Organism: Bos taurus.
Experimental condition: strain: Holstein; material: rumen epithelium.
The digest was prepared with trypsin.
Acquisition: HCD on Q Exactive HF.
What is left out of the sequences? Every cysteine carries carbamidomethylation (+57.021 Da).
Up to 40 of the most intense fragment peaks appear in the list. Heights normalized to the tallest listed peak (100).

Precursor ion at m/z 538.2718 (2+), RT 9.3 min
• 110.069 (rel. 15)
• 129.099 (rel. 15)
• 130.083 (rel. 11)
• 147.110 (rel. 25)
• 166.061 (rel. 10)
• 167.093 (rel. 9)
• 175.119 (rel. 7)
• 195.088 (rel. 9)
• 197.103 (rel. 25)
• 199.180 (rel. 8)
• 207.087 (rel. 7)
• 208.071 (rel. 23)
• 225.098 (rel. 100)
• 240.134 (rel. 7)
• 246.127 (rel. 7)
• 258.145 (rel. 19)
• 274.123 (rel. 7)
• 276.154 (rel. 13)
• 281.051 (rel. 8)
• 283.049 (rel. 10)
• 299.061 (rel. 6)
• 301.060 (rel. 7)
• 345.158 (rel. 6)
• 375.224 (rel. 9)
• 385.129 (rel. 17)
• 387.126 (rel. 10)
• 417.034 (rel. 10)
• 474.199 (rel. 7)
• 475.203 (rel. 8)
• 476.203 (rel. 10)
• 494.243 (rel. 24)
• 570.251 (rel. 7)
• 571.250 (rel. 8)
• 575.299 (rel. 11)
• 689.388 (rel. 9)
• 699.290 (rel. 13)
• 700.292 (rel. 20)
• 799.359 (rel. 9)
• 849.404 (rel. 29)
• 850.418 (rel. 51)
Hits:
* (-17.03)-QGESLNFGIK | 0.60
* SHM(+15.99)QSIIDK picked at isotope +1 | 0.05
The evidence is split between these peptides.
Precursor neutral mass: 1074.529 Da
Assigned peaks (top candidate):
ion	m/z
y(1)	147.110
b(4)	385.129